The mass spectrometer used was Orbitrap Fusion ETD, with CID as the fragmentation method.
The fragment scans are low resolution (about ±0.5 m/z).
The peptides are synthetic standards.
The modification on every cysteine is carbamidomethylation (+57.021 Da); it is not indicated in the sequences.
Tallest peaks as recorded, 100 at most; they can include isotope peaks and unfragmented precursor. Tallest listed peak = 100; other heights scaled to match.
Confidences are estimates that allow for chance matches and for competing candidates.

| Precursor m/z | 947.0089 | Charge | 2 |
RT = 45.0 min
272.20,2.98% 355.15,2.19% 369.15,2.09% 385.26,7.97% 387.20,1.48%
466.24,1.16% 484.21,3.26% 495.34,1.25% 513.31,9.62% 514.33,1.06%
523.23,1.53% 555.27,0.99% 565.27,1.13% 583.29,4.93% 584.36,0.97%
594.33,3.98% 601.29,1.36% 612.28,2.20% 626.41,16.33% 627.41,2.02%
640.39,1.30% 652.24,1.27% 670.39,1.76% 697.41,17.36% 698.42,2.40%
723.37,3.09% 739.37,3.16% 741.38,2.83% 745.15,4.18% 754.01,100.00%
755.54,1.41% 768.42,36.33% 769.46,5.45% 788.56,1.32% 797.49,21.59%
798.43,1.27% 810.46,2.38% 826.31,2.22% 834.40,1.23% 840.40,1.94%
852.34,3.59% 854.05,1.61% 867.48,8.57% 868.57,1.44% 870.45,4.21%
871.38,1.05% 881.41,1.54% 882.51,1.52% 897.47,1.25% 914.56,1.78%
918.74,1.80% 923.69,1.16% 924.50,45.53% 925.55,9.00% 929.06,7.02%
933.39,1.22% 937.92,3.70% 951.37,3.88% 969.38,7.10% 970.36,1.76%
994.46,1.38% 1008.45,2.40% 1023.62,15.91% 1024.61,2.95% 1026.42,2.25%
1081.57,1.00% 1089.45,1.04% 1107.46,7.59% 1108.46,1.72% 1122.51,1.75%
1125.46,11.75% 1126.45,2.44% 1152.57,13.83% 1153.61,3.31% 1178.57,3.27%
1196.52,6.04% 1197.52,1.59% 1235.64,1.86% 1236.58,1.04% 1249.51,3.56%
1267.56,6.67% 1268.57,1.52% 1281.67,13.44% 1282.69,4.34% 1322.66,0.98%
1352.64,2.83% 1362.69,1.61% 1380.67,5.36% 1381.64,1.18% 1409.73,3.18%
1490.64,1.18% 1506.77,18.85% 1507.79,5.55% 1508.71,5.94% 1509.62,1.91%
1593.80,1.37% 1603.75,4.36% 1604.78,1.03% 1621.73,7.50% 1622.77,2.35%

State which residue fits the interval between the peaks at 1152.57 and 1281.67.
The distance between the peaks is 129.10, which fits the residue mass of glutamate (E), 129.04.

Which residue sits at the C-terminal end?
Arginine, written R.

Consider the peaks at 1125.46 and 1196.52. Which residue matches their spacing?
Gap 71.06: alanine (A), residue mass 71.04.

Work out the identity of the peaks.
- 385.26: y3
- 513.31: y4
- 626.41: y5
- 697.41: y6
- 768.42: y7
- 867.48: y8
- 924.50: y9
- 1023.62: y10
- 1152.57: y11
- 1281.67: y12
- 1409.73: y14
- 1506.77: y15
- 754.01: y15++
- 797.49: y16++
- 484.21: b5
- 612.28: b7
- 741.38: b8
- 870.45: b9
- 969.38: b10
- 1026.42: b11
- 1125.46: b12
- 1196.52: b13
- 1267.56: b14
- 1380.67: b15
- 1508.71: b16
- 1621.73: b17
- 369.15: b4-H2O
- 594.33: b7-H2O
- 723.37: b8-H2O
- 852.34: b9-H2O
- 951.37: b10-H2O
- 1008.45: b11-H2O
- 1107.46: b12-H2O
- 1178.57: b13-H2O
- 1249.51: b14-H2O
- 1603.75: b17-H2O
- 937.92: precursor-H2O++
- 514.33: y4 M+1
- 627.41: y5 M+1
- 698.42: y6 M+1
- 769.46: y7 M+1
- 868.57: y8 M+1
- 871.38: b9 M+1
- 925.55: y9 M+1
- 970.36: b10 M+1
- 1024.61: y10 M+1
- 1108.46: b12-H2O M+1
- 1126.45: b12 M+1
- 1153.61: y11 M+1
- 1197.52: b13 M+1
- 1268.57: b14 M+1
- 1282.69: y12 M+1
- 1381.64: b15 M+1
- 1507.79: y15 M+1
- 1509.62: b16 M+1
- 1622.77: b17 M+1

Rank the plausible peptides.
EGLSPGAEEVGVAALQLPR
Match confidence: 0.99

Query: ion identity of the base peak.
That's y15++ at m/z 754.01, in other words the last 15 residues (PGAEEVGVAALQLPR), charge 2+.

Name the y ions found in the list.
y3, y4, y5, y6, y7, y8, y9, y10, y11, y12, y14, y15 and y16.